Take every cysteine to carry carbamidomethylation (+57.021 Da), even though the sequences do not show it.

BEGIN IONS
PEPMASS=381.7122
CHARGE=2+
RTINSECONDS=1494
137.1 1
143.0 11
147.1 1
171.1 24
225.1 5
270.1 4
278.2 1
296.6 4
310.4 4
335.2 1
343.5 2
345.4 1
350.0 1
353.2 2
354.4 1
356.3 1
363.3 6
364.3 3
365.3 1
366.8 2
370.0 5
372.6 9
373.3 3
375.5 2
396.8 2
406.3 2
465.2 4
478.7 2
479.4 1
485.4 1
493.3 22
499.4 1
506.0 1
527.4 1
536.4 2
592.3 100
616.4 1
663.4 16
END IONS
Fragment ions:
592.3 → y5
171.1 → b2
493.3 → y4
663.4 → y6
143.0 → a2
372.6 → precursor-H2O++
270.1 → b3
Best match: VAVSQMK
Certainty: 0.99
Calculated mass: 761.4106 Da | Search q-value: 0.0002 | Species: Staphylococcus aureus | Residues the ladder does not order: S4-K7

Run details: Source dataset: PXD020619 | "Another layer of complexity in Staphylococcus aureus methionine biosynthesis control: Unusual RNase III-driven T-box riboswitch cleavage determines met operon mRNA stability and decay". Taxon: Staphylococcus aureus subsp. aureus str. Newman. The digesting enzyme was trypsin. Note that fragmentation was by CID. Fragment tolerance: 0.5 m/z.